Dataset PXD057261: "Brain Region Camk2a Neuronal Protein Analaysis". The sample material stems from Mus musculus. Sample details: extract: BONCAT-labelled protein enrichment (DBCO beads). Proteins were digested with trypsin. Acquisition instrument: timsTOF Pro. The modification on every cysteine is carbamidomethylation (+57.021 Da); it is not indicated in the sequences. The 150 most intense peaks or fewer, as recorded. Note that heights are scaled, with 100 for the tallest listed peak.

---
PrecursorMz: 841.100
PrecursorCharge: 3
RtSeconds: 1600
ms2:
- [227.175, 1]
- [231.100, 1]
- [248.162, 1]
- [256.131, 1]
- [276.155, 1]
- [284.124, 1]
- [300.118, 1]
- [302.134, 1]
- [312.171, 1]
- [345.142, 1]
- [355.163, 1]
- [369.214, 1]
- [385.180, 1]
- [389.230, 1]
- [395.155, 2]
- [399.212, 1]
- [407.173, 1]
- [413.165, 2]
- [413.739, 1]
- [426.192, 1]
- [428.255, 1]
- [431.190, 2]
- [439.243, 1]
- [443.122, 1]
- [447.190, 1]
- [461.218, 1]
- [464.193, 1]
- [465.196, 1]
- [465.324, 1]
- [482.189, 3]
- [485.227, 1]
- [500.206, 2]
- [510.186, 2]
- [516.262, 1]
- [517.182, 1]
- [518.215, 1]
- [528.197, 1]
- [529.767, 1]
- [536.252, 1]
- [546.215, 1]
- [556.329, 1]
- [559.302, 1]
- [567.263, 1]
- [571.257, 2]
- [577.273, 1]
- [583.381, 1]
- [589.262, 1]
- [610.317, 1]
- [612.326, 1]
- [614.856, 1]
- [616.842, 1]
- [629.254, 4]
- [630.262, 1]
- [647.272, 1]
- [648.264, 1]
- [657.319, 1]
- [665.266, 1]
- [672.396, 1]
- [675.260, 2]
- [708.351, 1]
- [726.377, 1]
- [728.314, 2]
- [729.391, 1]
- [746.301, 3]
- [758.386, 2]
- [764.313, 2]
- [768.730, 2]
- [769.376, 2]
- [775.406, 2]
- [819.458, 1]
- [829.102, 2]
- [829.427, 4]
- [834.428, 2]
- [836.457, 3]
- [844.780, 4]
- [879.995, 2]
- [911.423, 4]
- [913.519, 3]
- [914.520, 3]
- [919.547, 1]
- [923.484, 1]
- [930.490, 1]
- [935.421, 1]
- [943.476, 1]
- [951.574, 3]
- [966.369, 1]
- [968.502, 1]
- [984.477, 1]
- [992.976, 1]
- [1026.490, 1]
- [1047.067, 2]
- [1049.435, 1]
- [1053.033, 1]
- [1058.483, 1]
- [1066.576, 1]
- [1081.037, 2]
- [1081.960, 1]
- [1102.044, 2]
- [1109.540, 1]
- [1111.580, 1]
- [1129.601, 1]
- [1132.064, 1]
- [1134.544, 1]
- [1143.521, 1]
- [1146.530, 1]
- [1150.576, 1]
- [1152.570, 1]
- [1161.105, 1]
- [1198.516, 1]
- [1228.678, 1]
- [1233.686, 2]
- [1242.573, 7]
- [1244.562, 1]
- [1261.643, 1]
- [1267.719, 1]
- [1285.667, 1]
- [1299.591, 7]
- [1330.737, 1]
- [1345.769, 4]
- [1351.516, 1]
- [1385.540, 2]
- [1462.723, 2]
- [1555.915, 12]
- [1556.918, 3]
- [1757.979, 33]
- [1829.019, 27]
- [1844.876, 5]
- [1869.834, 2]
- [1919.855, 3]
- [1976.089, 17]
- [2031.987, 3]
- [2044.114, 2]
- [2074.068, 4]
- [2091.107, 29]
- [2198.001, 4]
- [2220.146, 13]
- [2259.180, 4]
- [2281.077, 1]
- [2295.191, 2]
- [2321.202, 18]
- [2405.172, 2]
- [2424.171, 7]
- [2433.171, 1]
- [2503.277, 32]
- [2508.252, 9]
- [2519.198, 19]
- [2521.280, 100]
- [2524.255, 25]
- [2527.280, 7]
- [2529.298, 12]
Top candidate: EATES(+27.99)FASDPILYRPVAVALDTK
Estimated confidence: low, 40%
Precursor neutral mass: 2520.278 Da
Peak assignments: 2521.280 precursor | 1757.979 y16 | 2091.107 y19 | 1829.019 y17 | 2321.202 y21 | 1976.089 y18 | 2220.146 y20 | 1555.915 y14 | 1345.769 y12 | 2074.068 y19-NH3 | 914.520 y9 isotope | 746.301 b7-H2O | 1556.918 y14 isotope | 913.519 y9 | 764.313 b7 | 413.165 b4-H2O | 675.260 b6-H2O | 616.842 y11 2+ | 528.197 b5-H2O | 284.124 b3-H2O | 1152.570 y21-NH3 2+ | 302.134 b3 | 966.369 b9 | 1161.105 y21 2+ | 300.118 internal SDP | 248.162 y2